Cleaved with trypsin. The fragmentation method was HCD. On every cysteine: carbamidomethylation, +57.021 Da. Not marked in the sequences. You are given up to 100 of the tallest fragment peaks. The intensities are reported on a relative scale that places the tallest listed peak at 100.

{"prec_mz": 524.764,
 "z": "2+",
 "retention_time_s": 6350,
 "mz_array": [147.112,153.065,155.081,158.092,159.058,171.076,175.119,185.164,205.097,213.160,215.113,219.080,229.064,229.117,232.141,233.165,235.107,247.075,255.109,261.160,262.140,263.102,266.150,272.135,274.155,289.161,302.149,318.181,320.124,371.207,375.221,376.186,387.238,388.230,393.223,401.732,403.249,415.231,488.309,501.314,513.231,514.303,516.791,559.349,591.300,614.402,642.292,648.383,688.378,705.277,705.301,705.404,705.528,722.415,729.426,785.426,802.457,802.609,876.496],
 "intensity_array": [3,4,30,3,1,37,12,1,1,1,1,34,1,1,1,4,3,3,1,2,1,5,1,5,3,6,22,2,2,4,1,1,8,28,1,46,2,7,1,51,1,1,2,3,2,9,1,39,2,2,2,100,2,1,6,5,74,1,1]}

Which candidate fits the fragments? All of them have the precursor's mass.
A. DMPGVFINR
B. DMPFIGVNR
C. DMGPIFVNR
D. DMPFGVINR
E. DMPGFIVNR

Best fit: E
Totals of matched b and y ions: 7 for A, 7 for B, 7 for C, 7 for D and 9 for E.

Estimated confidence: very strong, 99%
Ions assigned: {"y6": 705.40, "y7": 802.46, "y4": 501.31, "y7++": 401.73, "y5": 648.38, "a2": 219.08, "internal PG": 155.08, "y3": 388.23, "internal PGF": 302.15, "y1": 175.12, "internal PGFI": 415.23, "y2": 289.16, "y7-NH3": 785.43, "y2-NH3": 272.14, "y3-NH3": 371.21, "internal FI-CO": 233.17, "b2": 247.08, "y1-NH3": 158.09, "y6-NH3": 688.38, "internal GFI": 318.18, "internal FI": 261.16, "b2-H2O": 229.06, "y7-NH3++": 393.22, "internal GF": 205.10, "internal PGFIV": 514.30, "internal IV": 213.16, "internal IV-CO": 185.16}
Looks chimeric with: GDFDLVAVGR (2+, m/z 524.78): y2 232.14, b3 320.12, y6 614.40, y7 729.43, y8 876.50